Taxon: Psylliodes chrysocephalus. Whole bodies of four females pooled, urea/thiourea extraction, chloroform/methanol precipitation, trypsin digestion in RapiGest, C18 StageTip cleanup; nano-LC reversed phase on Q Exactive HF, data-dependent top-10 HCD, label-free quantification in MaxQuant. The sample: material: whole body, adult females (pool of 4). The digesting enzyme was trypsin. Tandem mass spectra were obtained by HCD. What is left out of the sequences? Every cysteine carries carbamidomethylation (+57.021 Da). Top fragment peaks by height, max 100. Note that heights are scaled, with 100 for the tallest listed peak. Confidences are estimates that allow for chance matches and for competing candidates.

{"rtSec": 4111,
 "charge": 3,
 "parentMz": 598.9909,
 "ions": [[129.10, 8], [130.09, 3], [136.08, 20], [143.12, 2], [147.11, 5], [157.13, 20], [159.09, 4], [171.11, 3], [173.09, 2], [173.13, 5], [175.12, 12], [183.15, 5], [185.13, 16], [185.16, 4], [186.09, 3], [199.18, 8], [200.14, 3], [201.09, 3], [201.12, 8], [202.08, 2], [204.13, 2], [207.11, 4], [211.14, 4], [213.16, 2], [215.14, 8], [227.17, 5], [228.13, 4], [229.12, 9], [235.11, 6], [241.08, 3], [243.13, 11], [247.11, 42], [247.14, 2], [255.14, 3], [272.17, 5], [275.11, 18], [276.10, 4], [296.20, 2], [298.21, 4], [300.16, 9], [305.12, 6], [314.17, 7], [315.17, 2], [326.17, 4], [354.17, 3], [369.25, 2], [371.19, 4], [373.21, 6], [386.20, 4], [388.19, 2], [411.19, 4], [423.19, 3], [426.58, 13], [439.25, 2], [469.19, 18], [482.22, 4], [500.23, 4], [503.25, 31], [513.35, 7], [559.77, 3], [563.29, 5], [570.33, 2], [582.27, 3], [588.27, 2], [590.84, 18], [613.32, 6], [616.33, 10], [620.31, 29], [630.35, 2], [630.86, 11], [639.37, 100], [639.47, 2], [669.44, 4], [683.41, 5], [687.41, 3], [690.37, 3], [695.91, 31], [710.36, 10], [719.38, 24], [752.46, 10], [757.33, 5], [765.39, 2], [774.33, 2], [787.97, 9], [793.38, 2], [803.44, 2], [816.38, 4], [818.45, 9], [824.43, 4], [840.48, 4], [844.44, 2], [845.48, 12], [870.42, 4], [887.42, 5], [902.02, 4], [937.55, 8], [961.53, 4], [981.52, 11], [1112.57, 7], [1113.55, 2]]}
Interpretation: AIIASNIMYVVGQYPR
Conf.: confident, 99%
Calculated monoisotopic mass: 1793.9498 Da
Intensity explained: 23%
Species: Psylliodes chrysocephalus
Neutral mass: 1793.951 Da
Ions assigned:
ion	m/z
Imm-Y	136.08
a2	157.13
y1	175.12
b2	185.13
y2-NH3	255.14
y2	272.17
b3	298.21
int SNI	315.17
b4	369.25
int IASN	386.20
y4	563.29
b6	570.33
y10²⁺	613.32
y5	620.31
b7	683.41
y6	719.38
y7	818.45
y8	981.52
y9	1112.57